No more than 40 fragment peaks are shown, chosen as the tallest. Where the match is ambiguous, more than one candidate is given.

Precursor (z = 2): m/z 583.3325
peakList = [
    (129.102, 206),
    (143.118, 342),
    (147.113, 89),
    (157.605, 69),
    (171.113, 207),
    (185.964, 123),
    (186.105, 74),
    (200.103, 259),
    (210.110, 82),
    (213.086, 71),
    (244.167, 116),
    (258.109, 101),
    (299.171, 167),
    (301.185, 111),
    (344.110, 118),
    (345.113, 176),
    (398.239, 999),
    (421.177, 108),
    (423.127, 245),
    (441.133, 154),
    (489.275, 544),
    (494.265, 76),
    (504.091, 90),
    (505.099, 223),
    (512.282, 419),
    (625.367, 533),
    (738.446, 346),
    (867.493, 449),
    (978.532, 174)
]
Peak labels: y1 147.11; y2 244.17; y3 301.19; y4 398.24; y5 512.28; y6 625.37; y7 738.45; y8 867.49; b2 171.11; b3 299.17; y1-H2O 129.10; y9-NH3 978.53; y9-H2O++ 489.28; a2 143.12; internal-AQ 200.10; internal-QE 258.11
Possible identities:
* VAQEIINPGPK [almost certain]
Molecular formula: C52H88N14O16
Explained intensity: 76%
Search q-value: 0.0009
Precursor neutral mass: 1164.650 Da

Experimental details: The sample: strain: CEA10; material: resting conidia. The protease used was trypsin. The mass spectrometer used for acquisition was Q Exactive.